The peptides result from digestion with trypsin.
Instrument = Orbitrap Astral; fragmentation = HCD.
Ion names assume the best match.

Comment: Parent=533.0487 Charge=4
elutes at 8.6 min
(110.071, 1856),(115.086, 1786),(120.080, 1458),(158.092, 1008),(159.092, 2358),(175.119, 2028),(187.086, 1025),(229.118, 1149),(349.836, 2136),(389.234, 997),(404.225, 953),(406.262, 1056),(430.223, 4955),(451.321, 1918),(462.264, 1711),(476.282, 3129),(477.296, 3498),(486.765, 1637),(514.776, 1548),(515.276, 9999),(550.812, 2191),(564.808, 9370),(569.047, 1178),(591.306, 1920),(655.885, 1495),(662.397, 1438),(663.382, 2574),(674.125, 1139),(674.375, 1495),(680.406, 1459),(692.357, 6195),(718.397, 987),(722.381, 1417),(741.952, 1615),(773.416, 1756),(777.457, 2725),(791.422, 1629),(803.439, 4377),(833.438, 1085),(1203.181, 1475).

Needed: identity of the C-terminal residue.
Arginine (R).

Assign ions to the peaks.
y1	175.119
y4	476.282
y5	591.306
y6	692.357
y7	791.422
y10 2+	550.812
b1	406.262
b4	722.381
b5 2+	430.223
b6 2+	486.765
b7 2+	515.276
b8 2+	564.808
y1-NH3	158.092
y7-H2O	773.416
H immonium	110.071

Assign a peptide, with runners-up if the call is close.
[TMTpro]-TNMAHLGVPIVTDSTLR (0.99)

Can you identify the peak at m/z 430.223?
Identity of m/z 430.223: b5 2+ - the first 5 residues (TNMAH), charge 2+.

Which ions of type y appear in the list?
y1, y4, y5, y6, y7 and y10.

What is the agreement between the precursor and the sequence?
Calculation gives m/z 533.0482, hence an error of +1.0 ppm.

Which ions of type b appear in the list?
b1, b4, b5, b6, b7 and b8.